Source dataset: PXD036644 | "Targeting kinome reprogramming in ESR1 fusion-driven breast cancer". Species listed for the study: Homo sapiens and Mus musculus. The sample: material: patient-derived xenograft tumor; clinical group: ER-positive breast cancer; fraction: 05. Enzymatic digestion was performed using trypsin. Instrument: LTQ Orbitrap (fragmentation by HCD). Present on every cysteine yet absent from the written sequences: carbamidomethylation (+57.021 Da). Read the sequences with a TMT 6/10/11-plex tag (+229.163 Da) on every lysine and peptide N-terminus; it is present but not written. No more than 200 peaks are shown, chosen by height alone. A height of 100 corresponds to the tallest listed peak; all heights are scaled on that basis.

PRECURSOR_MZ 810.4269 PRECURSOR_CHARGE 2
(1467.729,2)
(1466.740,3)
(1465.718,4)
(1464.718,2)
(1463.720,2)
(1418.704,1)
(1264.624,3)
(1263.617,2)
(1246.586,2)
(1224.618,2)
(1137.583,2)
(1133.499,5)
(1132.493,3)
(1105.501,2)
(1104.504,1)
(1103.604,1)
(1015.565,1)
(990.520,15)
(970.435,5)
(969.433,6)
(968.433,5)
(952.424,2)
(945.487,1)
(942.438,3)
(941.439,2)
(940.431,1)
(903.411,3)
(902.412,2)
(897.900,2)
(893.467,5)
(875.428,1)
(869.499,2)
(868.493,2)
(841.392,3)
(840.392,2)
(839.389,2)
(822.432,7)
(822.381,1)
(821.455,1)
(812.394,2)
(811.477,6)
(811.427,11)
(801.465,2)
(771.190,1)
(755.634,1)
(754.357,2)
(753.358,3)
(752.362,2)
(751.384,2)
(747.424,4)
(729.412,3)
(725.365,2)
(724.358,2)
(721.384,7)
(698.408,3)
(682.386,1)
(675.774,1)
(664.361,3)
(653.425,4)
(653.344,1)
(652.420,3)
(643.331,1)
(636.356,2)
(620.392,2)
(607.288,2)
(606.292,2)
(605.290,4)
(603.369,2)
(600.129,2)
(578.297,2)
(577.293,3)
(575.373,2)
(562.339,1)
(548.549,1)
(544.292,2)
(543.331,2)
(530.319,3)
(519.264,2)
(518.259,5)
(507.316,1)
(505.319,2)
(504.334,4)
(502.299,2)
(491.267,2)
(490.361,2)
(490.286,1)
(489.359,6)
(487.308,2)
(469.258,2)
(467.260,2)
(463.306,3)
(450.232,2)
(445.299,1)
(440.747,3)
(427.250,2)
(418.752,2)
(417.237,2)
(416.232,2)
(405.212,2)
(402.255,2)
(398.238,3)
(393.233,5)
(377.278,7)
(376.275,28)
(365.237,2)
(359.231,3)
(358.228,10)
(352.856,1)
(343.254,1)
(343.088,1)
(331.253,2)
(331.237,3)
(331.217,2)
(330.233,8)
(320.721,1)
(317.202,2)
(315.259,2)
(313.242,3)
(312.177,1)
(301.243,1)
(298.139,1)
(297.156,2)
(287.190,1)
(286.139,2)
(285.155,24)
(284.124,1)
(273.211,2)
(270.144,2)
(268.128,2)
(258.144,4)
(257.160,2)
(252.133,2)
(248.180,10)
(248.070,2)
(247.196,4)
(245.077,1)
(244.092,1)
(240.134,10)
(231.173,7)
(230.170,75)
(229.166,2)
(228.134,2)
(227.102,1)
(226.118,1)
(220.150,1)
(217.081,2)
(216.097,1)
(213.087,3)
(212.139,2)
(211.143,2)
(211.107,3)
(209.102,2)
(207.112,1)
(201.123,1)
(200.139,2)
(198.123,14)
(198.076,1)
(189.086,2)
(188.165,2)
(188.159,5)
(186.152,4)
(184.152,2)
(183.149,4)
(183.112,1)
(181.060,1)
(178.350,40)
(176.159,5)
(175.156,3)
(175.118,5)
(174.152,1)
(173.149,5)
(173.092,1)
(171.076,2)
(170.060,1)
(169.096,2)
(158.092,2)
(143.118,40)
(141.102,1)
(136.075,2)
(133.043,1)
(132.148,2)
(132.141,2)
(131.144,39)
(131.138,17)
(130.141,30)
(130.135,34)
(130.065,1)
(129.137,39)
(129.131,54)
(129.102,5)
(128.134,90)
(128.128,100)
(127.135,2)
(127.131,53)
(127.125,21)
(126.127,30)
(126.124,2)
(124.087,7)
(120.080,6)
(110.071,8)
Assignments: 120.080 imm F; 126.124 reporter ion; 126.127 reporter ion; 127.125 reporter ion; 127.131 reporter ion; 127.135 reporter ion; 128.128 reporter ion; 128.134 reporter ion; 129.131 reporter ion; 129.137 reporter ion; 130.135 reporter ion; 130.141 reporter ion; 131.138 reporter ion; 131.144 reporter ion; 132.141 reporter ion iso1; 132.148 reporter ion iso1; 133.043 imm C(cam); 136.075 imm Y; 230.170 tag ion; 231.173 tag ion iso1; 330.233 a1; 331.237 a1 iso1; 358.228 b1; 359.231 b1 iso1; 376.275 y1; 377.278 y1 iso1; 489.359 y2; 490.361 y2 iso1; 518.259 b2; 519.264 b2 iso1; 577.293 a3; 605.290 b3; 606.292 b3 iso1; 652.420 y3; 752.362 b4; 839.389 b5; 868.493 y5; 968.433 b6; 969.433 b6 iso1; 970.435 b6 iso2; 1015.565 y6
Call: QCSFSEYLK (prob. 90%)
Mods: only the fixed ones
Bonds covered: 8 of 8
Source protein: Rab proteins geranylgeranyltransferase component A 2 (CHML, P26374)
Organism: Homo sapiens
Observed mass: 1618.839 Da
Order taken from the database: none